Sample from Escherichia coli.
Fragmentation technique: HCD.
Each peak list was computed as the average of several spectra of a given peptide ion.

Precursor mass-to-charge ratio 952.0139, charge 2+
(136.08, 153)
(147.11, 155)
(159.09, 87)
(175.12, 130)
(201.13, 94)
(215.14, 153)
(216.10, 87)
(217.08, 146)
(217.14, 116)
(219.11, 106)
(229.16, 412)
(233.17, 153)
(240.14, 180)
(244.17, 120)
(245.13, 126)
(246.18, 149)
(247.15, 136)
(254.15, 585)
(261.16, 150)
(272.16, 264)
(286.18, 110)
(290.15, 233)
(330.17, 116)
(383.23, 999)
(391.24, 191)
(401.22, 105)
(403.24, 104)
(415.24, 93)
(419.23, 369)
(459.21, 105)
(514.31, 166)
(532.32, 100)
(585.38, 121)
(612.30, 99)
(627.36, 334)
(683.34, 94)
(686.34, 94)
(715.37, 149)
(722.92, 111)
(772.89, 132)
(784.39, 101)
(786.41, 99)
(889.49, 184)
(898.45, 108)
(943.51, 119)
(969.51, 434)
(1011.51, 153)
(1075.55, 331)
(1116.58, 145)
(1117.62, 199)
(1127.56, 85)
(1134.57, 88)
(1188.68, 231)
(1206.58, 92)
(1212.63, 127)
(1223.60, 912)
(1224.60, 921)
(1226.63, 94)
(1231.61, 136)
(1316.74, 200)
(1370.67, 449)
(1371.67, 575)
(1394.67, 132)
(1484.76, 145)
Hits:
#1 SELEKQAMETVINALVK, very strong
Modified residues: none
Theoretical neutral mass: 1902.0132 Da
Explained intensity: 16%
From protein: Fumarase D (fumD, P0ACX5)
Position in protein: 53-69
Explained peaks: y2-17 = 229.16 | y11 = 1188.68 | y12 = 1316.74 | y1 = 147.11 | b6 = 715.37 | y2 = 246.18 | b2 = 217.08 | b14^2 = 772.89 | parent-17^2 = 943.51 | b3 = 330.17 | y13^2 = 722.92 | b4 = 459.21 | b7 = 786.41